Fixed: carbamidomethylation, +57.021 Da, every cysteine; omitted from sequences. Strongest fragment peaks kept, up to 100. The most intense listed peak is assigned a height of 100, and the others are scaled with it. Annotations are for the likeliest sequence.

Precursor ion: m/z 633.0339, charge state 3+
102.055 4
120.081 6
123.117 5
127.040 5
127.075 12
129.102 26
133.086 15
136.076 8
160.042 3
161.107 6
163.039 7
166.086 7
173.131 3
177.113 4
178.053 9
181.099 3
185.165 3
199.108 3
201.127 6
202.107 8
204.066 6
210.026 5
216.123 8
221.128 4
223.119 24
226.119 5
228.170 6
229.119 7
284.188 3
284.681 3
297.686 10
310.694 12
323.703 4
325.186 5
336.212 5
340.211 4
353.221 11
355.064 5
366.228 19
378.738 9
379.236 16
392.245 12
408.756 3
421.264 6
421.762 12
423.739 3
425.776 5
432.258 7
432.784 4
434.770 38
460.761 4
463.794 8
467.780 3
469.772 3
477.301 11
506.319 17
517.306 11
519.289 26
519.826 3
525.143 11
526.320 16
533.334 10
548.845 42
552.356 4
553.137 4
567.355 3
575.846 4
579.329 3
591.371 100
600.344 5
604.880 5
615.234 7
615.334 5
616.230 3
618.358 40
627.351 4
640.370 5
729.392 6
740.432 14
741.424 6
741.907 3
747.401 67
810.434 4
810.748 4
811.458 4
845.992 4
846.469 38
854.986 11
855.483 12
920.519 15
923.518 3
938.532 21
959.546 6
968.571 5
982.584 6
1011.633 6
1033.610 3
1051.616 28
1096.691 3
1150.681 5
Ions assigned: y4 = 432.258, y5 +S = 519.289, y6 +V = 618.358, y7 +E = 747.401, y8 +V = 846.469, y8++ = 423.739, y9 +L = 959.546, y11++ +PT = 579.329, b2 +KV = 228.170, b5 +PQV = 552.356, b7 +ST = 740.432, b9 +PT = 938.532, b9++ = 469.772, b10 +L = 1051.616, b11 +V = 1150.681, b11++ = 575.846, b12++ +E = 640.370, b15++ +VSR = 811.458, b16++ +S = 854.986, y6-H2O = 600.344, y7-H2O = 729.392, b9-H2O = 920.519, b9-H2O++ = 460.761, b10-H2O = 1033.610, b10-H2O++ = 517.306, p-NH3+++ = 627.351, int(VPQ) = 325.186, imm(E) = 102.055, b16++ isotope = 855.483
Likeliest peptide: KVPQVSTPTLVEVSRSLG [firm]
Elemental formula: C83H145N23O27
Monoisotopic mass: 1896.0680 Da
Mass error: +6.2 ppm
Backbone bonds with an ion: 11 of 17
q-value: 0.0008
Protein: Albumin (ALB, P02769)
Residues: 437-454
Observed mass: 1896.080 Da
Stretches of unproven order: K1-V2, P3-V5, S6-T7, P8-T9, L17-G18

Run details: Source organism: Homo sapiens. Sample details: genotype: CPE knockout. The samples were not digested with a protease. Acquisition instrument: Orbitrap Exploris 480.